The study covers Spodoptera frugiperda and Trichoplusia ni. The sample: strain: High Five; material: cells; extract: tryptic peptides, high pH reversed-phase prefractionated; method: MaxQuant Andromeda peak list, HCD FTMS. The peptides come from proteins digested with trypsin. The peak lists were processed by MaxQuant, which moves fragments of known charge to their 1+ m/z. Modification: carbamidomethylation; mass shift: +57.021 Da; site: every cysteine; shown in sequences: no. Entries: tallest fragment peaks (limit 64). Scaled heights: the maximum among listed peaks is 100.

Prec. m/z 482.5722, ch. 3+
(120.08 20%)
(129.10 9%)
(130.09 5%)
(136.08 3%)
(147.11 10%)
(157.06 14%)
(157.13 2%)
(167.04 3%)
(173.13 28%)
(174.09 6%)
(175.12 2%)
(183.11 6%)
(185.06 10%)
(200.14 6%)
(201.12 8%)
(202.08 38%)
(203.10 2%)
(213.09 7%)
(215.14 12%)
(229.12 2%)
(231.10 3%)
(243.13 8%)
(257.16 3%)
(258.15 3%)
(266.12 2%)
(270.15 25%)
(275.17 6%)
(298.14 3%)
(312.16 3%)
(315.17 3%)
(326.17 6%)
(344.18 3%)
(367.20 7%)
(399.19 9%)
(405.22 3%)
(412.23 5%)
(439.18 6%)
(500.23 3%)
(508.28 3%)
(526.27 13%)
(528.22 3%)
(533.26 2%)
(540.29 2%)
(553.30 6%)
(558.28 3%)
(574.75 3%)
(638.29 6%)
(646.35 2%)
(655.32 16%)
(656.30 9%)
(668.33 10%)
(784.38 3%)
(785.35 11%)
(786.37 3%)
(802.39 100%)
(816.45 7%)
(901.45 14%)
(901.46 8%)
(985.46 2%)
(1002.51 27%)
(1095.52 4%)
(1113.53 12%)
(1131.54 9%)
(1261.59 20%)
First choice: SNLETVFENHQK - confident, 99%
Mods: none
Mass error: +0.1 ppm
Explained intensity: 68%
Bonds covered: 10 of 11
Source protein: Tyrosine--tRNA ligase (LOC113492031, A0A7E5VA03)
Residues: 130-141
Observed mass: 1444.695 Da
Annotated peaks: [(120.08, "immonium F"), (129.10, "y1-H2O"), (130.09, "y1-NH3"), (147.11, "y1"), (173.13, "int TV-CO"), (174.09, "a2"), (183.11, "int TV-H2O"), (185.06, "b2-NH3"), (201.12, "int TV"), (202.08, "b2"), (203.10, "int ET-CO"), (213.09, "int ET-H2O"), (215.14, "int LE-CO"), (231.10, "int ET"), (243.13, "int LE"), (257.16, "y2-H2O"), (258.15, "y2-NH3"), (266.12, "int HQ"), (275.17, "y2"), (298.14, "b3-NH3"), (315.17, "b3"), (326.17, "int LET-H2O"), (344.18, "int LET"), (412.23, "y3"), (526.27, "y4"), (528.22, "int FENH"), (638.29, "y5-NH3"), (655.32, "y5"), (802.39, "y6"), (901.45, "y7"), (1002.51, "y8"), (1113.53, "y9-H2O"), (1131.54, "y9")]